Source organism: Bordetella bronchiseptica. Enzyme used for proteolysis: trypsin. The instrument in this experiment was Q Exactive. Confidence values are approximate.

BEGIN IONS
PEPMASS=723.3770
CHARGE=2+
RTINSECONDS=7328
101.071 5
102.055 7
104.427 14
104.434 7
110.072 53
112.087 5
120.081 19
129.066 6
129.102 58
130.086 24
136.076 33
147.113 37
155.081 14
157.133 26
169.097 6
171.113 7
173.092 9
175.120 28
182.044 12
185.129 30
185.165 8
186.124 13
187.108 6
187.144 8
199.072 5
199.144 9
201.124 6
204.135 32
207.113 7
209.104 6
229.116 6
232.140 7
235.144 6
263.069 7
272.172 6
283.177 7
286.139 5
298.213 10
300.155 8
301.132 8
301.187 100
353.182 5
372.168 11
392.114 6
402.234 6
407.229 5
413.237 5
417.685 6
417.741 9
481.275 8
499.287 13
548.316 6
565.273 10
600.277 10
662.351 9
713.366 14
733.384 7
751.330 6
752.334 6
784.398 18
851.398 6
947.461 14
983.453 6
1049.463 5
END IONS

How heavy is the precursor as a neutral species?
M = (m/z − 1.00728) × 2 = 1444.739 Da.

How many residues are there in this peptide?
It contains 13 residues.

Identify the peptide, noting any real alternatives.
LALDYHAYPTPGK
Estimated probability: 0.99

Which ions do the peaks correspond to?
y1 147.113, y2 204.135, y3 301.187, y4 402.234, y5 499.287, y6 662.351, y7 733.384, b2 185.129, b3 298.213, b4 413.237, b6 713.366, b7 784.398, b8 947.461, y1-H2O 129.102, y1-NH3 130.086, y2-H2O 186.124, y2-NH3 187.108, y3-H2O 283.177, y5-H2O 481.275, a2 157.133, internal-PG 155.081, internal-LD-CO 201.124, internal-HA 209.104, internal-LD 229.116, internal-ALD 300.155, internal-YH 301.132, internal-PTPG 353.182, internal-YHA 372.168, imm(H) 110.072, imm(Y) 136.076

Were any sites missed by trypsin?
Missed sites: 0.